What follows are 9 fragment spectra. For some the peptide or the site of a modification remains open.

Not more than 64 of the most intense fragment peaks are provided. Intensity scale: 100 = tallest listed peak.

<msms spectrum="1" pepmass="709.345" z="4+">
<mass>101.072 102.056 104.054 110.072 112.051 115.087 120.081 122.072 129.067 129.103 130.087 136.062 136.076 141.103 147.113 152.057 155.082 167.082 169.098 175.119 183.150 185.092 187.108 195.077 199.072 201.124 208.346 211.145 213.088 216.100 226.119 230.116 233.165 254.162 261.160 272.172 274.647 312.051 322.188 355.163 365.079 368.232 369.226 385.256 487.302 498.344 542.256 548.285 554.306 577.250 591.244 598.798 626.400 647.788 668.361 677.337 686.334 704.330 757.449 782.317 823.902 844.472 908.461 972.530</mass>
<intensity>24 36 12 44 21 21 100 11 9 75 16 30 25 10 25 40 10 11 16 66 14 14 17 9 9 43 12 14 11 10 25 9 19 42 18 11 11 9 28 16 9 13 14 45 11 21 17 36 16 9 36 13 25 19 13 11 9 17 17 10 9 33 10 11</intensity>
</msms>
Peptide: RPSFT[Phospho]DYPHIIPQETQSMQIPLR
Chance of being right: 50%
Not ruled out: RPS[Phospho]FTDYPHIIPQETQSMQIPLR 45%
Too few site-determining ions to place the modification firmly.
Fragment ions (first sequence): immonium F at 120.081, y1 at 175.119, y3 at 385.256, immonium H at 110.072, b2 at 254.162, immonium E at 102.056, b9++ at 591.244, y7 at 844.472, y5 at 626.400, immonium Y at 136.076, int PQ at 226.119, immonium Q at 101.072, y4 at 498.344, b10++ at 647.788, y6 at 757.449, b11++ at 704.330, b9-H3PO4++ at 542.256, int PQE at 355.163, int IP-CO at 183.150, int IP at 211.145, int PS at 185.092, y3-NH3 at 368.232, b10-H3PO4++ at 598.798, immonium M at 104.054, y8 at 972.530, int PS-H2O at 167.082, int QS at 216.100, b6-H3PO4 at 686.334, int TQ at 230.116

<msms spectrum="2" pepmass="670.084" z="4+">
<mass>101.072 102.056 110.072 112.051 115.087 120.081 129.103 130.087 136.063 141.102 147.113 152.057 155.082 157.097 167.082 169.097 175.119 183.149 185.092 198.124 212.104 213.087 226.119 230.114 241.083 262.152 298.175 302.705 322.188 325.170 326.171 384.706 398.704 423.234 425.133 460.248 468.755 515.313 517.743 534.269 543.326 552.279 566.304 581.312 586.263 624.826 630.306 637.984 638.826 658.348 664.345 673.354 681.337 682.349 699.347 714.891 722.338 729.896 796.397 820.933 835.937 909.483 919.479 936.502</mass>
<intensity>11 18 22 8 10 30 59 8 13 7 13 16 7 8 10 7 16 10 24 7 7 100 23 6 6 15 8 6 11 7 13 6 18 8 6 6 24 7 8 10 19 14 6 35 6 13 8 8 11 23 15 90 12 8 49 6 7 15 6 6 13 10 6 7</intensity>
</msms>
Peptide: IAHTEFPIPDIPSPQPPARPSS[Phospho]SR
Chance of being right: 60%
Not ruled out: IAHTEFPIPDIPSPQPPARPS[Phospho]SSR 35%; IAHTEFPIPDIPSPQPPARPSSS[Phospho]R 5%
Too few site-determining ions to place the modification firmly.
Fragment ions (first sequence): int PD at 213.087, y13-H3PO4++ at 673.354, b6 at 699.347, y11-H3PO4++ at 581.312, immonium F at 120.081, y9-H3PO4++ at 468.755, int PS at 185.092, int PQ at 226.119, immonium H at 110.072, b7++ at 398.704, immonium E at 102.056, y1 at 175.119, y2 at 262.152, y14-H3PO4++ at 729.896, b5 at 552.279, int IPD at 326.171, y16-H3PO4++ at 835.937, y12-H3PO4++ at 624.826, b6-H2O at 681.337, b3 at 322.188, immonium Q at 101.072, b8 at 909.483, int PS-H2O at 167.082, b5-H2O at 534.269, int IPS at 298.175, y9++ at 517.743, int PS-CO at 157.097, b4 at 423.234, y9-H3PO4 at 936.502, int PA-CO at 141.102, int PQ-CO at 198.124, int PA at 169.097, y13++ at 722.338, b7 at 796.397, b17++ at 919.479

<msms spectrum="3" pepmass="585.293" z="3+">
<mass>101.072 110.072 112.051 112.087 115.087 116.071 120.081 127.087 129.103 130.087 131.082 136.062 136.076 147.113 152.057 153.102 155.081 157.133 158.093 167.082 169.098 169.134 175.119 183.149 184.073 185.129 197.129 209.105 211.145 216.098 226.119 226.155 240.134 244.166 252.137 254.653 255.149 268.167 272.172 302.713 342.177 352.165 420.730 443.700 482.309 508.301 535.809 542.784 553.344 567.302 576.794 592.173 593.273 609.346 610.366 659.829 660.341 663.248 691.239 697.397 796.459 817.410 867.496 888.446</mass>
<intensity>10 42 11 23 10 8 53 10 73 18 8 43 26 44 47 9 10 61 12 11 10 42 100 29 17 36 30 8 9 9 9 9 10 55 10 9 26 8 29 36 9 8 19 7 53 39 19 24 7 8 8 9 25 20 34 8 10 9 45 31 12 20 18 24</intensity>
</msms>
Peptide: HAS[Phospho]SEVPVAVSQPLPR
Chance of being right: 55%
Not ruled out: HASS[Phospho]EVPVAVSQPLPR 45%
Too few site-determining ions to place the modification firmly.
Fragment ions (first sequence): y1 at 175.119, y4 at 482.309, b6 at 691.239, immonium H at 110.072, y5 at 610.366, y6 at 697.397, y2 at 272.172, y2-NH3 at 255.149, b6-H3PO4 at 593.273, immonium R-NH3 at 112.087, y8 at 867.496, y7 at 796.459, y1-NH3 at 158.093, immonium Q at 101.072, b5 at 592.173, a6 at 663.248, b2 at 209.105, int PVA at 268.167

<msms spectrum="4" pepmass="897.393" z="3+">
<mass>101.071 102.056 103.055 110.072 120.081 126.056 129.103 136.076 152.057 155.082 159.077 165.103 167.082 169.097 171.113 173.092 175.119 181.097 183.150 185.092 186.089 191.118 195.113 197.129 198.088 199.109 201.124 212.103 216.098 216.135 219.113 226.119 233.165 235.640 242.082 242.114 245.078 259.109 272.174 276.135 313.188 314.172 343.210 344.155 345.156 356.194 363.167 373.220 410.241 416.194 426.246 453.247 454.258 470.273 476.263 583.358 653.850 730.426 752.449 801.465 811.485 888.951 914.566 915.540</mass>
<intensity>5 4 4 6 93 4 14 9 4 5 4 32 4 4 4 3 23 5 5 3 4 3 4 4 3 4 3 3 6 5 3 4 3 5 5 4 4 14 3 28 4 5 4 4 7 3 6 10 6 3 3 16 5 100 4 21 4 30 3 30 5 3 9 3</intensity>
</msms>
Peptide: FQSAGQSKAS[Phospho]DDDDDELAFLPPTR
Chance of being right: 50%
Not ruled out: FQSAGQS[Phospho]KASDDDDDELAFLPPTR 35%
Too few site-determining ions to place the modification firmly.
Fragment ions (first sequence): y4 at 470.273, immonium F at 120.081, y6 at 730.426, y7 at 801.465, b2 at 276.135, y1 at 175.119, y5 at 583.358, y4-NH3 at 453.247, b2-NH3 at 259.109, y3 at 373.220, b3-H2O at 345.156, b3 at 363.167, int QS at 216.098, int SK at 216.135, y4++ at 235.640, immonium Q at 101.071, int ELA at 314.172, int PT-H2O at 181.097, int SA at 159.077, int QSAG at 344.155, int PT at 199.109, int GQ at 186.089, int PT-CO at 171.113, int DE at 245.078, int PP at 195.113, immonium E at 102.056, int QS-H2O at 198.088, b4-H2O at 416.194, int AF at 219.113, y3-NH3 at 356.194, int AF-CO at 191.118

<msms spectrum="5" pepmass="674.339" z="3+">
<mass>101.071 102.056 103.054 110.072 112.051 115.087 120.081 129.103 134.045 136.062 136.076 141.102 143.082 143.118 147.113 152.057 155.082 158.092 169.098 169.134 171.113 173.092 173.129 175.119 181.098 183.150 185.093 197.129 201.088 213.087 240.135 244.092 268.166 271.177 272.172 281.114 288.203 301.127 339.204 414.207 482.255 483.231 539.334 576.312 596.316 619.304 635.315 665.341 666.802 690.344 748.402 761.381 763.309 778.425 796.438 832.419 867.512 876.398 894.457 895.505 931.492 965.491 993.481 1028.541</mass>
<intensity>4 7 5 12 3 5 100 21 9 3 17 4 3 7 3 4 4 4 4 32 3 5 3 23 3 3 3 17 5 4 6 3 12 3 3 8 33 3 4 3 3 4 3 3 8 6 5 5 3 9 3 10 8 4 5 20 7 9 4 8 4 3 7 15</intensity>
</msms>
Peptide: AARDS[Phospho]LSLVPVAAASEDLR
Chance of being right: 95%
Bonds covered: 10 of 18; Order taken from the database: R3-D4, S5-V9, S15-D17
Fragment ions: y2 at 288.203, y1 at 175.119, y8 at 832.419, y10 at 1028.541, int PVA at 268.166, y7 at 761.381, b8-H2O at 876.398, y6 at 690.344, b7-H2O at 763.309, b6-H3PO4 at 596.316, b9-H3PO4 at 895.505, immonium E at 102.056, b9 at 993.481, y5 at 619.304, b8-H3PO4 at 796.438, a2 at 115.087, b5-H3PO4 at 483.231, y9 at 931.492, int PVAA at 339.204, y1-NH3 at 158.092, a9 at 965.491, b2 at 143.082, y2-NH3 at 271.177, b4 at 414.207

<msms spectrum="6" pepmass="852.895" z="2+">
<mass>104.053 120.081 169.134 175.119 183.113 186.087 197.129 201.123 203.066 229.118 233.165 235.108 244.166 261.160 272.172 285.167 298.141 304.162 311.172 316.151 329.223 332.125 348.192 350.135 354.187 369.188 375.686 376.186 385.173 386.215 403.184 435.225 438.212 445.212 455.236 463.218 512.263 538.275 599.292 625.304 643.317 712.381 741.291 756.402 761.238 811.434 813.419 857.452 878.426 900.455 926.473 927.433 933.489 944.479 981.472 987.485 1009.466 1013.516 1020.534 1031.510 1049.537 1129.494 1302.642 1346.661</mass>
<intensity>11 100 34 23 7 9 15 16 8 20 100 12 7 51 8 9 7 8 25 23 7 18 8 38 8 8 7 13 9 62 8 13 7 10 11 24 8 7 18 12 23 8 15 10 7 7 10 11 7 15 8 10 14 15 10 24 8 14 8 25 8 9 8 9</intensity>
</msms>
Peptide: IFSDLSSTISTS[Phospho]PNR
Chance of being right: 95%
Bonds covered: 7 of 14; Order taken from the database: I1-F2, S6-I9, S10-S12, P13-N14
Fragment ions: immonium F at 120.081, a2 at 233.165, y3 at 386.215, b2 at 261.160, int FSD at 350.135, y10-H3PO4 at 1031.510, b4 at 463.218, int SDL at 316.151, y6-H3PO4 at 643.317, y1 at 175.119, int DL at 229.118, int FSD-H2O at 332.125, int LS at 201.123, y9-H3PO4 at 944.479, y6 at 741.291, a4 at 435.225, int FS at 235.108, y8-H3PO4 at 857.452, y4-H3PO4 at 455.236, y7-H3PO4 at 756.402, b4-H2O at 445.212, y13-H3PO4 at 1346.661, y10 at 1129.494, int SD at 203.066, int SDLS at 403.184, b3 at 348.192, y3-NH3 at 369.188, int LS-H2O at 183.113, int SDL-H2O at 298.141

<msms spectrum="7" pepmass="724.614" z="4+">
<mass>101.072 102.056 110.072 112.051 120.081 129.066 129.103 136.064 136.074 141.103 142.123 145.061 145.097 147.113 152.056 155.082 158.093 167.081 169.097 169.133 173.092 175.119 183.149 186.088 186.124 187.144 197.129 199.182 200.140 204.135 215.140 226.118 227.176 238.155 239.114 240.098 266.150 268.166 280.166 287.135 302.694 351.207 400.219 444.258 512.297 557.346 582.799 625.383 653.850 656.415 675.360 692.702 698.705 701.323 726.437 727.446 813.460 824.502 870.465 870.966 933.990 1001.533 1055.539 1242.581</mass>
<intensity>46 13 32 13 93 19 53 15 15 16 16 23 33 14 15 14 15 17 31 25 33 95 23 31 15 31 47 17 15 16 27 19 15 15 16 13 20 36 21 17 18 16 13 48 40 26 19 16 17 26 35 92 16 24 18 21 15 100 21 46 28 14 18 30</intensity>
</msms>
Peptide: SGGDDIRPPAFEPLS[Phospho]PVQQPAVLPTAR
Chance of being right: 90%
Bonds covered: 9 of 26; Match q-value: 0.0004; Order taken from the database: S1-G2, G3-R7, P8-E12, P13-Q19, P24-A26
Fragment ions: y8 at 824.502, y1 at 175.119, immonium F at 120.081, y4 at 444.258, immonium Q at 101.072, int PAV at 268.166, b12 at 1242.581, y6 at 656.415, y5 at 557.346, b7 at 701.323, b2 at 145.061, y7 at 727.446, int PPA at 266.150, y1-NH3 at 158.093, immonium E at 102.056

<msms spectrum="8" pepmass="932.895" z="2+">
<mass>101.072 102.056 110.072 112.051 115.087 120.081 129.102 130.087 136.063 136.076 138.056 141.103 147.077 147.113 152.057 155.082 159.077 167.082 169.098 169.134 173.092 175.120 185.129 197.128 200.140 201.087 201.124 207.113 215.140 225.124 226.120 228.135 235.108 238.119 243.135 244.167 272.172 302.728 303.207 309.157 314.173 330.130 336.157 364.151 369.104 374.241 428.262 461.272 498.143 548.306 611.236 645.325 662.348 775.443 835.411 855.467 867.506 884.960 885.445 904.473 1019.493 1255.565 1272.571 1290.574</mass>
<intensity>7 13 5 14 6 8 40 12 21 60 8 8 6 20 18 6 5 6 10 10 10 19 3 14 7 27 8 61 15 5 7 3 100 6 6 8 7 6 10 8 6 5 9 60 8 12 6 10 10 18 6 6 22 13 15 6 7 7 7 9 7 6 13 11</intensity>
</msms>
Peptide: YAELS[Phospho]SDDELNSSAGVK
Chance of being right: 55%
Not ruled out: YAELSS[Phospho]DDELNSSAGVK 45%
Too few site-determining ions to place the modification firmly.
Fragment ions (first sequence): b2 at 235.108, a2 at 207.113, immonium Y at 136.076, b3 at 364.151, y1-H2O at 129.102, int AE at 201.087, y7 at 662.348, y1 at 147.113, y6 at 548.306, int EL-CO at 215.140, immonium E at 102.056, y1-NH3 at 130.087, y4 at 374.241, y13-H3PO4 at 1290.574, y3 at 303.207, y5 at 461.272, int AE-CO at 173.092, a3 at 336.157, y9 at 904.473, int LN-CO at 200.140, y10 at 1019.493, int EL at 243.135, int AEL at 314.173, y7-NH3 at 645.325, int SA at 159.077, int EL-H2O at 225.124, int LN at 228.135

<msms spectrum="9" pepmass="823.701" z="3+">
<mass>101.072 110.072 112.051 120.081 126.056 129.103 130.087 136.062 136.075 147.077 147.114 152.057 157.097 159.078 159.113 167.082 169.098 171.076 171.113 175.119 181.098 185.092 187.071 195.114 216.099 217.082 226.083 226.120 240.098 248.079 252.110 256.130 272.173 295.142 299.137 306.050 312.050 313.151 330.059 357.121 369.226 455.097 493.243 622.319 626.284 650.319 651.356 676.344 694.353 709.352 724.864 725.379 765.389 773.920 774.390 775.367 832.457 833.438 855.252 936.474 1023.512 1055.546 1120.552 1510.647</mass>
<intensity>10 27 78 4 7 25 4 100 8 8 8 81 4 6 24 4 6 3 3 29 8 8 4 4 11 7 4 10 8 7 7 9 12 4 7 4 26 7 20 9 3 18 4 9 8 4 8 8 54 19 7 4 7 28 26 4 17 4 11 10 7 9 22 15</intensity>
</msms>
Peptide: S[Phospho]VSGSTTFHNHNPSNLSTSASTR
Chance of being right: 80%
Fragment ions: y1 at 175.119, immonium H at 110.072, y11 at 1120.552, y7 at 709.352, y9 at 936.474, y6 at 622.319, b3-H3PO4 at 256.130, b12-H3PO4++ at 626.284, b4-H3PO4 at 313.151, y10 at 1023.512, b2-H3PO4 at 169.098, immonium F at 120.081

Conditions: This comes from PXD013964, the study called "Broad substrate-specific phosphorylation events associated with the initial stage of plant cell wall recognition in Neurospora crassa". Sample species: Neurospora crassa. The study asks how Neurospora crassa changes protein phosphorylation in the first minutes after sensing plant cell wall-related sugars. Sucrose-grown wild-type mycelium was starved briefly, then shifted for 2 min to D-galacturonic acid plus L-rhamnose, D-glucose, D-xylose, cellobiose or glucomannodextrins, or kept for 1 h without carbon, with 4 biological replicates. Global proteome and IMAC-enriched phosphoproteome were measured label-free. The enzyme used for digestion was trypsin. The mass spectrometer was Q Exactive.